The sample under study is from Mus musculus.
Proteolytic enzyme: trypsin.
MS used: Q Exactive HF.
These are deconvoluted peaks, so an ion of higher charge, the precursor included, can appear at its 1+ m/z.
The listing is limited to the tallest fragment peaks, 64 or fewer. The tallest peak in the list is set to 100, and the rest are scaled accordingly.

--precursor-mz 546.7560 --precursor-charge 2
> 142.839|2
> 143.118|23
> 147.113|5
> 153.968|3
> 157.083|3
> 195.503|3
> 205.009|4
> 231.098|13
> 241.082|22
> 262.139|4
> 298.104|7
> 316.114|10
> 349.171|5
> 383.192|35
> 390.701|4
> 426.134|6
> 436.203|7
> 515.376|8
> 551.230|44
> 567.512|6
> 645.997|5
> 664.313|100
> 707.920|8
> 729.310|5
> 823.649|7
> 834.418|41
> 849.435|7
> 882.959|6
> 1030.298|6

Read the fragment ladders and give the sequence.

The precursor ion (m/z 546.7560, charge 2+) has a neutral mass of 1091.497 Da.

The y ladder begins at 19.018 (water plus a proton) and is read from the C-terminus:
y1 147.113: +128.095 = K
y2 262.139: +115.026 = D
y3 349.171: +87.032 = S
y4 436.203: +87.032 = S
y5 551.230: +115.027 = D
y6 664.313: +113.083 = L/I
y8 834.418: +170.105 = a gap, perhaps A + V, or G + L/I
Gap between the last y ion and the whole peptide (MH+): 258.09 = a gap consistent with E + E

That gives [258.09][170.105]LDSSDK; these steps do not settle the rest. L is written for L/I.

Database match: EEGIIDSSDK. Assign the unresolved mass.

EE accounts for the 258.09 gap (calc. 258.085).
GI accounts for the 170.105 gap (calc. 170.106).
Peptide mass: 1091.498 Da (calculated).

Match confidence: 0.99
Identified fragments: 147.113: y1, 231.098: a2, 241.082: b2-H2O, 262.139: y2, 298.104: b3-H2O, 316.114: b3, 349.171: y3, 436.203: y4, 551.230: y5, 664.313: y6, 834.418: y8